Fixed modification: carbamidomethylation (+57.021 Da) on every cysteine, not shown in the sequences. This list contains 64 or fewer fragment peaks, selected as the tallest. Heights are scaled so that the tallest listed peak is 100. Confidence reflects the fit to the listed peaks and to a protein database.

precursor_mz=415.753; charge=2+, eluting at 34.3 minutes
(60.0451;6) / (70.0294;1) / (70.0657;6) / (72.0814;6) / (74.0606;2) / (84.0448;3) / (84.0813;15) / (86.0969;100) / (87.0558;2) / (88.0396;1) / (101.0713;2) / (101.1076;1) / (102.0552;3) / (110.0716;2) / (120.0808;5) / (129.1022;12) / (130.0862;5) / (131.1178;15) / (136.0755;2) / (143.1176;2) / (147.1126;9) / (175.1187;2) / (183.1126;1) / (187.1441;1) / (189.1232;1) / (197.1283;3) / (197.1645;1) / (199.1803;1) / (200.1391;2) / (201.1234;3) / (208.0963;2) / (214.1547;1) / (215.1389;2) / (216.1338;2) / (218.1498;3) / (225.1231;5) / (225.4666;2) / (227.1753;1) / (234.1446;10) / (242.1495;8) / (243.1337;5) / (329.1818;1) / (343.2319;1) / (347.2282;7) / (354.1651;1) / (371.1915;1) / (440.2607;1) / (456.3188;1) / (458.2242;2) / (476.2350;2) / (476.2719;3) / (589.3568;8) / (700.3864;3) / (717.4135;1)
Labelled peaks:
147.1126: y1+
234.1446: y2+
347.2282: y3+
476.2719: y4+
589.3568: y5+
717.4135: y6+
242.1495: b2+
129.1022: y1-H2O+
130.0862: y1-NH3+
216.1338: y2-H2O+
700.3864: y6-NH3+
225.1231: b2-NH3+
214.1547: a2+
183.1126: int. LS-H2O
201.1234: int. LS
215.1389: int. LE-CO
243.1337: int. LE
371.1915: int. QLE
60.0451: imm S
84.0448: imm E-H2O
84.0813: imm K-NH3
86.0969: imm L/I
101.0713: imm Q
101.1076: imm K
102.0552: imm E
Putative peptide: LQLELSK
Estimated probability: 0.90
Molecular formula: C37H67N9O12
Calculated monoisotopic mass: 829.4909 Da
Share of listed intensity explained: 75%
Bond coverage: 6 of 6
Precursor neutral mass: 829.491 Da
Order not shown by the fragments: none

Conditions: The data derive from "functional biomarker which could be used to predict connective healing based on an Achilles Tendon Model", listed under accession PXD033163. The sample comes from Homo sapiens. The sample: material: Achilles tendon biopsy; clinical group: acute Achilles tendon rupture; method: C18 nanoLC, Q Exactive HF, data-dependent HCD. Digestion enzyme: trypsin. Fragmentation = HCD.